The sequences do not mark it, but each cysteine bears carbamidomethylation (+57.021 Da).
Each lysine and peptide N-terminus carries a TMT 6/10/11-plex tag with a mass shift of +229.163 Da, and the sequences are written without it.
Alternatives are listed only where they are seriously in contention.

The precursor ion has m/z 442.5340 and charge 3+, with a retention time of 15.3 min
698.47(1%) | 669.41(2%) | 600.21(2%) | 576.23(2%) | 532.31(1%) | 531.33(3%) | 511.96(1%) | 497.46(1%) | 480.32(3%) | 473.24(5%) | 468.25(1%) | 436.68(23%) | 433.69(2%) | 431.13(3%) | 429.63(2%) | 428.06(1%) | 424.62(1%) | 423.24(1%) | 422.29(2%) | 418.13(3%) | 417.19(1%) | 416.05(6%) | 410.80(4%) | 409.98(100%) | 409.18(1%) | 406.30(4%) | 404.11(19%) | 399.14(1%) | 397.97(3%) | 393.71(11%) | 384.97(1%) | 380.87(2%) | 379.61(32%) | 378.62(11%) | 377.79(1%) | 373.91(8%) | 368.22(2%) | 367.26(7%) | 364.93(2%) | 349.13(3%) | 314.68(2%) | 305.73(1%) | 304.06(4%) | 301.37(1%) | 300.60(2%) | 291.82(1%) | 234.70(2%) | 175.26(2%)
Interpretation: HTCS[+79.9663]NLER [99%]
Mods: phosphorylation on S4 | Protein match: Clavesin-1 (Clvs1, Q9D4C9) | Residues: 310-317 | Observed mass: 1324.580 Da | Residues whose order the peaks leave open: T2-C3, N5-L6
Fragment matches: 175.26 (y(1)), 304.06 (y(2)), 531.33 (y(4)), 480.32 (y(7) 2+), 367.26 (b(1)), 314.68 (b(3) 2+), 300.60 (y(5)-H3PO4 2+), 431.13 (y(7)-H3PO4 2+), 349.13 (b(4)-H3PO4 2+), 406.30 (b(5)-H3PO4 2+), 409.98 (prec-H3PO4 3+), 436.68 (prec-H2O 3+), 368.22 (b(1) 13C), 532.31 (y(4) 13C)

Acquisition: The sample was prepared from Mus musculus. Experimental condition: material: striatum; treatment: L-DOPA; extract: phosphopeptide enrichment (Fe-NTA). Cleaved with trypsin. Fragment spectra were generated by CID and measured on Orbitrap Fusion. MS2 resolution: low (0.5 m/z tolerance).